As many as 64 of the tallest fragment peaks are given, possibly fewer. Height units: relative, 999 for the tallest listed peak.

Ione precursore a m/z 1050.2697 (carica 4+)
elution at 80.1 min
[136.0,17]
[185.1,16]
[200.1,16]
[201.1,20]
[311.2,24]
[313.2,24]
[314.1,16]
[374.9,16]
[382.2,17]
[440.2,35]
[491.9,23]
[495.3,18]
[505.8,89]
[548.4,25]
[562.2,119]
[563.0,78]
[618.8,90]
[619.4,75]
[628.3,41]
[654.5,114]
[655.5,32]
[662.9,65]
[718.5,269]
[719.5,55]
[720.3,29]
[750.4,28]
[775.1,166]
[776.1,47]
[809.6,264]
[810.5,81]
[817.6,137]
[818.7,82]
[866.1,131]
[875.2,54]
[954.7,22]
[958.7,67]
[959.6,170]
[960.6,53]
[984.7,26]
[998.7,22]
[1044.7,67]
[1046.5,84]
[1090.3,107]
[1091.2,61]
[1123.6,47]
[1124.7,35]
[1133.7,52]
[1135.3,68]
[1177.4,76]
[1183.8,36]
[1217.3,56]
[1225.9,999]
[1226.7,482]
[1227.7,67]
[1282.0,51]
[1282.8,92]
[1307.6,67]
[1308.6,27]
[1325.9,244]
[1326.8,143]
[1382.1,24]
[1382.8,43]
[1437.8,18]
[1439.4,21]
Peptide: RHSHDDMMLLAQLSLPSSPSSLNEDSLSTTSELLSSRR [90%]
Modified residues: none
Precursor mass error: +1.6 ppm
Bond coverage: 12 of 37
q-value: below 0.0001
Source protein: DENN domain-containing protein 2B (Dennd2b, Q924W7)
Residues: 569-606
Species: Mus musculus
Order not shown by the fragments: R1-M7, L10-A11, P19-S21, L22-R38
Peak annotations:
313.2 y2-H2O
440.2 b7++
505.8 b8++
562.2 b9++
618.8 b10++ or y11++
654.5 b11++
718.5 b12++
775.1 b13++
809.6 b14-H2O++
817.6 y23+++
866.1 b15-H2O++
875.2 b15++
954.7 y17++
1090.3 y20++
1123.6 b9
1124.7 b9 isotope
1133.7 y21++
1177.4 y22++
1225.9 y23++
1282.0 y24++
1307.6 b11
1308.6 b11 isotope
1325.9 y25++

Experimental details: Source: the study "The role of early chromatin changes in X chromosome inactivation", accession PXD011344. This sample is of Mus musculus origin. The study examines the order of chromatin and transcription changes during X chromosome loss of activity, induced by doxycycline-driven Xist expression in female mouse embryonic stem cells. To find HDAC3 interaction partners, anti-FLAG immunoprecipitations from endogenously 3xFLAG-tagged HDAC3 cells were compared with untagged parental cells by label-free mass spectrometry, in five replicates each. Sample details: strain: TX1072 female embryonic stem cell line or derived clone; material: embryonic stem cell nuclear extract; extract: anti-FLAG immunoprecipitation, on-bead digest. Cleavage enzyme: trypsin. Spectra were recorded on Orbitrap Fusion using HCD fragmentation. Expect fragment mass errors of up to 0.5 m/z.